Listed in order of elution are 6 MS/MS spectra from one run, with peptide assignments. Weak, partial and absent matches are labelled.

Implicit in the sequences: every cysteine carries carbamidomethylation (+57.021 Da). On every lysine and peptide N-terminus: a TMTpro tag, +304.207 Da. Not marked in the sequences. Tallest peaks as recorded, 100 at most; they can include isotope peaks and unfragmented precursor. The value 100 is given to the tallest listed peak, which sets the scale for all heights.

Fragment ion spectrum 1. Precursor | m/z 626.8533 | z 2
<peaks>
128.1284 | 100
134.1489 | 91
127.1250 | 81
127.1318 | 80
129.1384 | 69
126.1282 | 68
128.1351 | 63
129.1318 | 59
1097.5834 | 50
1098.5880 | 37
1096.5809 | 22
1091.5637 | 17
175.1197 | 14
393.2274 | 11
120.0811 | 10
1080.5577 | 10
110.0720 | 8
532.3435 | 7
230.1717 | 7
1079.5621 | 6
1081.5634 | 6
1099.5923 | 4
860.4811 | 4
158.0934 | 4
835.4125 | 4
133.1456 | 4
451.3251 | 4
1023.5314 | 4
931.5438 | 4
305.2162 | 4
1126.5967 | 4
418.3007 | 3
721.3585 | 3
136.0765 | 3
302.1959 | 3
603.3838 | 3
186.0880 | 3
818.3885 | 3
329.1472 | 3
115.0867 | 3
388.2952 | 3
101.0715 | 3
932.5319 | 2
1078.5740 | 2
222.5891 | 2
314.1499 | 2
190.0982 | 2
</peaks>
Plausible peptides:
* LNAQEAFR: 75%
Identified fragments:
101.0715: immonium Q
120.0811: immonium F
126.1282: reporter ion
127.1250: reporter ion
127.1318: reporter ion
128.1284: reporter ion
128.1351: reporter ion
129.1318: reporter ion
129.1384: reporter ion
133.1456: reporter ion
134.1489: reporter ion
158.0934: y(1)-NH3
175.1197: y(1)
305.2162: intact tag
314.1499: internal NAQ
329.1472: internal AQE
393.2274: y(3)
418.3007: b(1)
532.3435: b(2)
603.3838: b(3)
721.3585: y(6)
818.3885: y(7)-NH3
835.4125: y(7)
860.4811: b(5)
1078.5740: b(7)

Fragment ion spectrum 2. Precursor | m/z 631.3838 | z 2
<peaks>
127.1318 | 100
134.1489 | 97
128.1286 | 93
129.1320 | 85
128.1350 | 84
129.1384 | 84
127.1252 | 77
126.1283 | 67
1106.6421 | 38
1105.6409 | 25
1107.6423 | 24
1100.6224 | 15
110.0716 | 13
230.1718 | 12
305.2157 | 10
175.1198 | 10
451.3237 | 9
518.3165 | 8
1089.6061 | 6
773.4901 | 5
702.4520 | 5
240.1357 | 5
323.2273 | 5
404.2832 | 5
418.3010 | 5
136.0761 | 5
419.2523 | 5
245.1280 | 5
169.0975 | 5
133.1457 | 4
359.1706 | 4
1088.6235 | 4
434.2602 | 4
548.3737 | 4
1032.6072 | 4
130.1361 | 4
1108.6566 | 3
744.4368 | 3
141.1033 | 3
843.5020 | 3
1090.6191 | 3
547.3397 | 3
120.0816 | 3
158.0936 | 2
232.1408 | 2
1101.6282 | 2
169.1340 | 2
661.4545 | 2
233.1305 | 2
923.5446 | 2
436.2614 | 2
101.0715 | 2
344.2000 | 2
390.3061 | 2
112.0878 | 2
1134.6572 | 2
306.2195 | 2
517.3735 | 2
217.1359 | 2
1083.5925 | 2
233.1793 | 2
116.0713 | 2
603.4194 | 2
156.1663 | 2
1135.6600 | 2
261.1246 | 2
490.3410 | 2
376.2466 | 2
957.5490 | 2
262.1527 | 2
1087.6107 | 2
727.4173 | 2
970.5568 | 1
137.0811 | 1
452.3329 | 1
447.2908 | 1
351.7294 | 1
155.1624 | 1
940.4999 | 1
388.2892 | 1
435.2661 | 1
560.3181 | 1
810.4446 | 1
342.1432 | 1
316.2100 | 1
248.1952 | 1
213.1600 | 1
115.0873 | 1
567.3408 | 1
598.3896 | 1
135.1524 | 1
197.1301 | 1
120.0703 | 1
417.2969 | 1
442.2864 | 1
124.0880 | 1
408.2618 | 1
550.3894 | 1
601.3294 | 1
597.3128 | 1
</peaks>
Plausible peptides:
* NVIAALNSR: 75%
Identified fragments:
112.0878: immonium R-NH3
126.1283: reporter ion
127.1252: reporter ion
127.1318: reporter ion
128.1286: reporter ion
128.1350: reporter ion
129.1320: reporter ion
129.1384: reporter ion
130.1361: reporter ion
133.1457: reporter ion
134.1489: reporter ion
135.1524: reporter ion
158.0936: y(1)-NH3
175.1198: y(1)
245.1280: y(2)-NH3
262.1527: y(2)
305.2157: intact tag
306.2195: intact tag M+1
359.1706: y(3)-NH3
419.2523: b(1)
490.3410: a(2)
560.3181: y(5)
603.4194: a(3)
702.4520: b(4)
727.4173: y(7)-NH3
744.4368: y(7)
773.4901: b(5)
843.5020: y(8)

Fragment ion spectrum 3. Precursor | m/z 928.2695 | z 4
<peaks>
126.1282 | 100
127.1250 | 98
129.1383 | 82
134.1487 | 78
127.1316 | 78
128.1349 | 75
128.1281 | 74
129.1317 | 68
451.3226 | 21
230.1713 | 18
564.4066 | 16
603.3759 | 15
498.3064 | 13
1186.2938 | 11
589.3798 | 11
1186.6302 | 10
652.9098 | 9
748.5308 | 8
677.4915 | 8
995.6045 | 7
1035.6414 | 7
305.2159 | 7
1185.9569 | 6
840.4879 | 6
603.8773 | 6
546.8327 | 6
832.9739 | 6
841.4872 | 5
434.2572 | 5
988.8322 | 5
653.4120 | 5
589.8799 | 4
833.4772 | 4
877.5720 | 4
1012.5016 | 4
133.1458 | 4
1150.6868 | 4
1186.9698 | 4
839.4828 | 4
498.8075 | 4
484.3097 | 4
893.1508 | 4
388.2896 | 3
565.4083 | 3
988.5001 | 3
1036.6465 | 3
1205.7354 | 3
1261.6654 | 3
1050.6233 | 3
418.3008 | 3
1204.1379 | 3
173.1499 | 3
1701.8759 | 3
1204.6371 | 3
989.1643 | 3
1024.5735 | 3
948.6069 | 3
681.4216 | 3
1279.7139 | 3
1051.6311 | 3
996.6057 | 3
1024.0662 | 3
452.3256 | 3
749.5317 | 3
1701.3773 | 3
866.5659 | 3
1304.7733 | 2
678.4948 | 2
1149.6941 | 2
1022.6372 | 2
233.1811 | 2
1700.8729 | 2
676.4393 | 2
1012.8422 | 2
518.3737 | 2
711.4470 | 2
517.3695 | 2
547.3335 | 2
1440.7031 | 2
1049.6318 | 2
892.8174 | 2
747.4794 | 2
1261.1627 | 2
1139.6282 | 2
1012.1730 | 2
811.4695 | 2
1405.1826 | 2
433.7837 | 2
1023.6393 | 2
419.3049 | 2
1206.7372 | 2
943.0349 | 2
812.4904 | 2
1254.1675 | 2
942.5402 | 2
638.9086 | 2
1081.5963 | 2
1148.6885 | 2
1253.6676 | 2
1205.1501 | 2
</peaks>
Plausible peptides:
* EKEGPQAPRPPPAQANPPPPPEEAPAK: 50%
Identified fragments:
126.1282: reporter ion
127.1250: reporter ion
127.1316: reporter ion
128.1281: reporter ion
128.1349: reporter ion
129.1317: reporter ion
129.1383: reporter ion
133.1458: reporter ion
134.1487: reporter ion
305.2159: intact tag
433.7837: b(2)(2+)
434.2572: b(1)
451.3226: y(1)
452.3256: y(1) M+1
498.3064: b(3)(2+)
498.8075: b(3)(2+) M+1
866.5659: b(2)
995.6045: b(3)
996.6057: b(3) M+1
1149.6941: b(5)
Likely also present: EKEPIVGSTDYGKDEDSAEALLK (4+, m/z 928.52): y(2) 564.4066, y(3) 677.4915, y(4) 748.5308, y(5) 877.5720, y(6) 948.6069, y(7) 1035.6414, b(5) 1205.7354, y(9) 1279.7139

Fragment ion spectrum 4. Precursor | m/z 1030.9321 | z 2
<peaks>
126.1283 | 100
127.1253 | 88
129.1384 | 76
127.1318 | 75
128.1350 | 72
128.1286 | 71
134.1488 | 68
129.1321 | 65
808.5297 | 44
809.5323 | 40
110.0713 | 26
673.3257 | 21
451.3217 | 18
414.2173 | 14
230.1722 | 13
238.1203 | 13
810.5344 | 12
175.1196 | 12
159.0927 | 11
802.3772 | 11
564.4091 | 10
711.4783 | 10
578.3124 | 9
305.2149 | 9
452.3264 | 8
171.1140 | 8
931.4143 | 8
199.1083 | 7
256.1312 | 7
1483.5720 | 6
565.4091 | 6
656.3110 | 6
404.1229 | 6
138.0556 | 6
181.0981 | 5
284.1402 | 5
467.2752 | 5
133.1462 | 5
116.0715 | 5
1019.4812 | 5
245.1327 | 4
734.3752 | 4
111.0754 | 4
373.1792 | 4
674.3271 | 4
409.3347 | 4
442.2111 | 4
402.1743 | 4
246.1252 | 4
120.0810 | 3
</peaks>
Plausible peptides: no confident match

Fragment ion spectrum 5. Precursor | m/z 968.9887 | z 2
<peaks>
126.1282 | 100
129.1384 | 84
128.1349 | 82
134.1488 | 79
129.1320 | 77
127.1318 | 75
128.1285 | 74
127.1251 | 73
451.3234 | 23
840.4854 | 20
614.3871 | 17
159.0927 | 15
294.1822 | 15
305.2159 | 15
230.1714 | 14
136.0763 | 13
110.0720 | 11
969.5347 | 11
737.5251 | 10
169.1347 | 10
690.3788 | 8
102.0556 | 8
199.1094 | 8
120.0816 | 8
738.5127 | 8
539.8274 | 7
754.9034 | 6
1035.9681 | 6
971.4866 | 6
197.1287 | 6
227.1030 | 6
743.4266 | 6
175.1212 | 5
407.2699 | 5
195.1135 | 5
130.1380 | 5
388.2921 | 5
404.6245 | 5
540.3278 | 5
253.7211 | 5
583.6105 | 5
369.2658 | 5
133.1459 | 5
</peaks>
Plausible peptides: no peptide assigned

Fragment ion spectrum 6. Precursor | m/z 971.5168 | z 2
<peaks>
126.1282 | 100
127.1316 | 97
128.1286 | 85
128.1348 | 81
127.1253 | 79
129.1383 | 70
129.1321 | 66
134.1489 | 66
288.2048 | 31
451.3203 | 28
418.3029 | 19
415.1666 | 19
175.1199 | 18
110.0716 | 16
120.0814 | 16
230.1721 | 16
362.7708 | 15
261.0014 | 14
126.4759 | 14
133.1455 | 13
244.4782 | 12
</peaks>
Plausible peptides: no reliable match

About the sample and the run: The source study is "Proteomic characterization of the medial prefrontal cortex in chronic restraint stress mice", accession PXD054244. The biological source of the sample is Mus musculus. Proteolysis: trypsin. Spectrometer: Orbitrap Fusion Lumos.